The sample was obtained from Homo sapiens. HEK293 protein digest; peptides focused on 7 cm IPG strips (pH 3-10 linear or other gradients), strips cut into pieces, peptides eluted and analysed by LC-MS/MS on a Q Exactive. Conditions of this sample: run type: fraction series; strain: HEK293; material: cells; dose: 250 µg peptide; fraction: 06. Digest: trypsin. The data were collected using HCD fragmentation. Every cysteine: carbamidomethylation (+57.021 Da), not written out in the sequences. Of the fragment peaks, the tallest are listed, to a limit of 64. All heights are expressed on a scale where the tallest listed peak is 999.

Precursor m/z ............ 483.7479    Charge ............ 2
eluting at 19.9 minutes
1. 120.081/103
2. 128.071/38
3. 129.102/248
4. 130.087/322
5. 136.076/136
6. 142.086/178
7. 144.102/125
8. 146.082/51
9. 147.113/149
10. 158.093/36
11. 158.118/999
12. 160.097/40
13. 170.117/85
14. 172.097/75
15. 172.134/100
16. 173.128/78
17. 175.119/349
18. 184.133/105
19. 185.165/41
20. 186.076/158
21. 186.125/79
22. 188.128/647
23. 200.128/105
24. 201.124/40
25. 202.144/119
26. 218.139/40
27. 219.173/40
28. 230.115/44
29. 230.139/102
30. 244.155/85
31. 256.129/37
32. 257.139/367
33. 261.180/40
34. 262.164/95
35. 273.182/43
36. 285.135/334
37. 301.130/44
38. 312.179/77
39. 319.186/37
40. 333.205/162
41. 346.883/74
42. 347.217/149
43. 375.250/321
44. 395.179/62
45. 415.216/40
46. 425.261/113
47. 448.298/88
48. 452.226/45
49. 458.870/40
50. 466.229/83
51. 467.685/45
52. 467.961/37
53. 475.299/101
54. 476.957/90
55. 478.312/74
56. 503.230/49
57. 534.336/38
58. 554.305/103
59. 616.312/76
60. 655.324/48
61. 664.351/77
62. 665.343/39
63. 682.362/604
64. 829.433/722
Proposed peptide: HFQELHR [very strong]
PTMs: none
Elemental formula: C43H63N15O11
Bonds covered: 6 of 6
Organism: Homo sapiens
Labelled peaks: 175.119 y1+ | 312.179 y2+ | 425.261 y3+ | 554.305 y4+ | 682.362 y5+ | 829.433 y6+ | 415.216 y6++ | 285.135 b2+ | 655.324 b5+ | 158.093 y1-NH3+ | 664.351 y5-H2O+ | 665.343 y5-NH3+ | 395.179 b3-H2O+ | 257.139 a2+ | 120.081 immonium F